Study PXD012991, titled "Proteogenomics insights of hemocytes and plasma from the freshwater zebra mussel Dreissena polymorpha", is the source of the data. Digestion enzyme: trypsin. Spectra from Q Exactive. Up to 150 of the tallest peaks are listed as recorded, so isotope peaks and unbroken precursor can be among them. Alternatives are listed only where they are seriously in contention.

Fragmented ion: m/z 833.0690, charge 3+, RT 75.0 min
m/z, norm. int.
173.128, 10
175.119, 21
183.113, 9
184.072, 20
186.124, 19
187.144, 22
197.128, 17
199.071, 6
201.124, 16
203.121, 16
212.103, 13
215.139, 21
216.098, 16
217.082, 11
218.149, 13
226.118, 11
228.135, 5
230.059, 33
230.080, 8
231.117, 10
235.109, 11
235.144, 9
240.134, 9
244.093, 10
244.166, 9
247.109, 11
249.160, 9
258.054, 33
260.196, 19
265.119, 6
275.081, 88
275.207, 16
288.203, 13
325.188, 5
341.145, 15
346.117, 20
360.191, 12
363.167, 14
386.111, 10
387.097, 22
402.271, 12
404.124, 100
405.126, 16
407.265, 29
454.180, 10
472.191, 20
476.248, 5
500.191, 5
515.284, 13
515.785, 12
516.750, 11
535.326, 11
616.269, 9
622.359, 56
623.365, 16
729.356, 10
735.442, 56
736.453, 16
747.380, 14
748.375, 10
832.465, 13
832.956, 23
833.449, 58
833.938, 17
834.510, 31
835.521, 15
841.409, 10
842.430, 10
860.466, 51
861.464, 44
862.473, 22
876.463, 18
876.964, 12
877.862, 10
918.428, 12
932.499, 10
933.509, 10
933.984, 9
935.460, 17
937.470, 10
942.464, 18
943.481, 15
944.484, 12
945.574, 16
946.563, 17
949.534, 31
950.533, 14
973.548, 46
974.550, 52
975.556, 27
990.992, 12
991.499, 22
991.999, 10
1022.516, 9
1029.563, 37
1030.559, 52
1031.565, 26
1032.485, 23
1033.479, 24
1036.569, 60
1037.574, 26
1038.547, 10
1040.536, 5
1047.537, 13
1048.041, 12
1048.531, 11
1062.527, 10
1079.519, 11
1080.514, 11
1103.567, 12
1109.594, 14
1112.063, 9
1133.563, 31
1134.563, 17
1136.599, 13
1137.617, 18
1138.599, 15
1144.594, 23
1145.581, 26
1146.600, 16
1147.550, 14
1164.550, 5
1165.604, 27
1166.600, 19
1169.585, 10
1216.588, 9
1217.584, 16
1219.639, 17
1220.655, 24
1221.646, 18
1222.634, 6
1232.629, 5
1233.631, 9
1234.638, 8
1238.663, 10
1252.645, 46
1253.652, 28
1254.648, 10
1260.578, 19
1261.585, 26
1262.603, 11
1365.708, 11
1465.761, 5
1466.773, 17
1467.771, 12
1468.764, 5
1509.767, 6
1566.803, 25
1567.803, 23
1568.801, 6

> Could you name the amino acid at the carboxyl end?
Lysine (K)

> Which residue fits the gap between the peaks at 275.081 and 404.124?
Observed 129.043, residue mass 129.043, matched to glutamate (E).

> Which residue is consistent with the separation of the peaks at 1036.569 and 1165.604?
For a gap of 129.035, the match is glutamate (E), with residue mass 129.043.

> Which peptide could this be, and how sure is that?
C[Carbamidomethyl]NEINDGKGGSLSESDVLSQFLK
Estimated confidence: 99%

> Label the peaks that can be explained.
260.196 is y2 | 407.265 is y3 | 535.326 is y4 | 622.359 is y5 | 735.442 is y6 | 949.534 is y8 | 1036.569 is y9 | 1165.604 is y10 | 1252.645 is y11 | 1365.708 is y12 | 1509.767 is y14 | 1566.803 is y15 | 876.463 is y17^2 | 933.984 is y18^2 | 990.992 is y19^2 | 1047.537 is y20^2 | 1112.063 is y21^2 | 275.081 is b2 | 404.124 is b3 | 932.499 is y8-NH3 | 1038.547 is y20-H2O^2 | 258.054 is b2-NH3 | 386.111 is b3-H2O | 387.097 is b3-NH3 | 363.167 is SQF internal | 476.248 is LSQF internal | 405.126 is b3+i | 623.365 is y5+i | 876.964 is y17^2+i | 933.509 is y8-NH3+i | 950.533 is y8+i | 991.499 is y19^2+i | 991.999 is y19^2+2i | 1037.574 is y9+i | 1048.041 is y20^2+i | 1166.600 is y10+i | 1253.652 is y11+i | 1254.648 is y11+2i | 1567.803 is y15+i | 1568.801 is y15+2i

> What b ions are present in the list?
b2 and b3.